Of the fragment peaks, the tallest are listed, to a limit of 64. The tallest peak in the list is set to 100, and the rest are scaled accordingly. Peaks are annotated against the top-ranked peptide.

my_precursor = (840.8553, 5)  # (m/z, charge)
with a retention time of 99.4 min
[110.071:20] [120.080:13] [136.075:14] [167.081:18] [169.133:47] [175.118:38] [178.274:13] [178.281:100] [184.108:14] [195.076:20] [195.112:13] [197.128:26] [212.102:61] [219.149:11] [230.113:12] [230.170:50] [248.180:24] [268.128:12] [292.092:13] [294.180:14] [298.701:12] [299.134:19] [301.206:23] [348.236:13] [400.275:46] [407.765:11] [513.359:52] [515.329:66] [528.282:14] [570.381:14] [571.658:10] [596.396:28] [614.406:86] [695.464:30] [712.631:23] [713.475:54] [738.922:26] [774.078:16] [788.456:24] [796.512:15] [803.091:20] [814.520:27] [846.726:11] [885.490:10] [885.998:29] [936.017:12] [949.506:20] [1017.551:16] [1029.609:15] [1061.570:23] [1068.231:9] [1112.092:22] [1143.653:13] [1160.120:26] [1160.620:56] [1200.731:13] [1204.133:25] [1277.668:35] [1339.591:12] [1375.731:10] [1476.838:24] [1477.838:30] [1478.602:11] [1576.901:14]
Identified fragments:
614.406 → b4
515.329 → y5
212.102 → int(NP)
1160.620 → y19^2 isotope
713.475 → b5
513.359 → b3
230.170 → whole tag
169.133 → int(PV-CO)
400.275 → b2
175.118 → y1
695.464 → b5-H2O
1477.838 → y11 isotope
596.396 → b4-H2O
814.520 → b6
738.922 → y11^2
197.128 → int(PV)
1160.120 → y19^2
788.456 → y12^2
1476.838 → y11
301.206 → b1
949.506 → y24^3
110.071 → imm H
299.134 → int(SNP)
1017.551 → y16^2
796.512 → b6-H2O
1029.609 → b8
528.282 → int(PPVFS)
184.108 → int(NP-CO)
294.180 → int(PPV)
136.075 → imm Y
1200.731 → y9
195.112 → int(PP)
1143.653 → b9
120.080 → imm F
936.017 → y15^2
230.113 → int(TQ)
885.490 → y14^2
571.658 → y13^3
Peptide matches:
  [TMT6plex]-AVITVTQSNPNPPVFSPTSYTGHVFENK[TMT6plex]VDAGIVR: secure
Modified residues: a TMT 6/10/11-plex tag on the N-terminus and a TMT 6/10/11-plex tag on K28; Chemical formula: C184[13C]8H301N47[15N]2O56; Theoretical neutral mass: 4199.2421 Da; Precursor mass error: -0.5 ppm; Matched intensity: 67%; Bonds covered: 19 of 34; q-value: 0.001; Residues the ladder does not order: Q7-S8, P10-N11, P12-S16, P17-S19, F25-E26, N27-D30, A31-V34

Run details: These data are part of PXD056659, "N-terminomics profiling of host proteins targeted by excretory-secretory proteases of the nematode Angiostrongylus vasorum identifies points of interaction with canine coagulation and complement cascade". Organisms in this study: Canis lupus familiaris and Angiostrongylus vasorum. Sample details: material: plasma (citrate); health: healthy; tmt channels: Angiostrongylus vasorum ESP-treated and PBS control, 5 dogs each; extract: post-polymer N-terminal peptides (TAILS). The protease here was trypsin. The spectra come from Orbitrap Fusion Lumos, and fragmentation was by HCD.